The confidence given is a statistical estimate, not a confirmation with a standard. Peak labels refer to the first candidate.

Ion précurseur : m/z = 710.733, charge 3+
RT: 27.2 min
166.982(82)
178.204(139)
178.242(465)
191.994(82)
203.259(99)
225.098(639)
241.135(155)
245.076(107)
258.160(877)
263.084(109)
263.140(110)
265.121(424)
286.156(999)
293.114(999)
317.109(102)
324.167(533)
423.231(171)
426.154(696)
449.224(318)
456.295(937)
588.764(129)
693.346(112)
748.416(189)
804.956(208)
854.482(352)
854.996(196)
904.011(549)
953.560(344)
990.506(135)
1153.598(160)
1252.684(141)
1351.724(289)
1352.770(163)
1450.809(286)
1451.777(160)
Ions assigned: b2 225.10; b3 324.17; b4 423.23; y4 456.30; y14^2 748.42; y15^2 804.96; y16^2 854.48; y17^2 904.01; y18^2 953.56; y11 1252.68
Putative peptide: SHVVVIAATNRPNSIDPALR, probable
Theoretical neutral mass: 2129.1705 Da; Matched intensity: 35%; Precursor neutral mass: 2129.177 Da

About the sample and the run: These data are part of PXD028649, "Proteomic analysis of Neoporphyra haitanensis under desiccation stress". The sample comes from Pyropia haitanensis. Experimental condition: material: thalli; treatment: hydrated (control). For digestion, trypsin was used. Measured on Orbitrap Fusion Lumos (HCD).